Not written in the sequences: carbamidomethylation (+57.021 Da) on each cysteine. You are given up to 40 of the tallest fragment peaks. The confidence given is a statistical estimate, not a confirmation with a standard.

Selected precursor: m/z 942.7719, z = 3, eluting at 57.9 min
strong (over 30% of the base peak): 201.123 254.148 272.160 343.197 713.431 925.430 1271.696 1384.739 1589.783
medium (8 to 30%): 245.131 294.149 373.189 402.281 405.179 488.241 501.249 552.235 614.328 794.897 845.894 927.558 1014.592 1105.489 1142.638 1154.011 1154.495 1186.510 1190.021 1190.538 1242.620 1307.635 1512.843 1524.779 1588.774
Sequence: LASLAYDDQCTPANPRQPYIEEM[+15.9949]K
Assignment confidence: low, 60%
Labelled peaks: 294.149 y2; 552.235 y4; 925.430 y7; 1588.774 y13; 794.897 y13^2; 272.160 b3; 405.179 y3-H2O; 1524.779 y13-CH4SO; 254.148 b3-H2O; 343.197 int ASLA

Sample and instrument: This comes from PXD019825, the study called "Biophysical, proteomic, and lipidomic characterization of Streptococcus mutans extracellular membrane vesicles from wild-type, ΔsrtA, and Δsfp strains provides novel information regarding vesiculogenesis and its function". Sample organism: Streptococcus mutans serotype C. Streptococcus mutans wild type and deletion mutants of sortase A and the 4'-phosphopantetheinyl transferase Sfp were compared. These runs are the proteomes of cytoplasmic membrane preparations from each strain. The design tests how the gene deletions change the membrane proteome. Sample conditions: material: cytoplasmic membrane; medium: Terleckyj defined medium; genotype: srtA deletion. Protease used: trypsin. Which instrument? Q Exactive HF.